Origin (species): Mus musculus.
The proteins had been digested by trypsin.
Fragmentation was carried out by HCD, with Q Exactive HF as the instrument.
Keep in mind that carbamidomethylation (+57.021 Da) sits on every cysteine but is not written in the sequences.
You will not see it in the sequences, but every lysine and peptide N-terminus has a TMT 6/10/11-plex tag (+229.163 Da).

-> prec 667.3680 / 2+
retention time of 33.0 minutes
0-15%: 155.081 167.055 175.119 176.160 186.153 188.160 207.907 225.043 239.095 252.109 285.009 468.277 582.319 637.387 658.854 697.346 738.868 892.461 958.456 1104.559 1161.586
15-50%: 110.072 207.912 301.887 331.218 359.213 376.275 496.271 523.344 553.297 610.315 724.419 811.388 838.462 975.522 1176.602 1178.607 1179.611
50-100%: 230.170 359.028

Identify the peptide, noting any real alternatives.
EHNSNFK - confident, 99%

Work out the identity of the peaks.
230.17 -> whole tag; 359.21 -> b1; 331.22 -> a1; 838.46 -> y5; 110.07 -> imm(H); 376.28 -> y1; 496.27 -> b2; 724.42 -> y4; 975.52 -> y6; 523.34 -> y2; 610.32 -> b3; 811.39 -> b5; 637.39 -> y3; 468.28 -> a2; 697.35 -> b4; 958.46 -> b6; 252.11 -> internal-HN; 658.85 -> precursor-NH3++; 582.32 -> a3

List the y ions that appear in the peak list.
y1, y2, y3, y4, y5 and y6.

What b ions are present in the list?
b1, b2, b3, b4, b5 and b6.

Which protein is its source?
Beta-sarcoglycan (Sgcb, P82349), residues 37 to 43.

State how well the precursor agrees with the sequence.
Referenced to the computed m/z of 667.3669, the error is +1.7 ppm.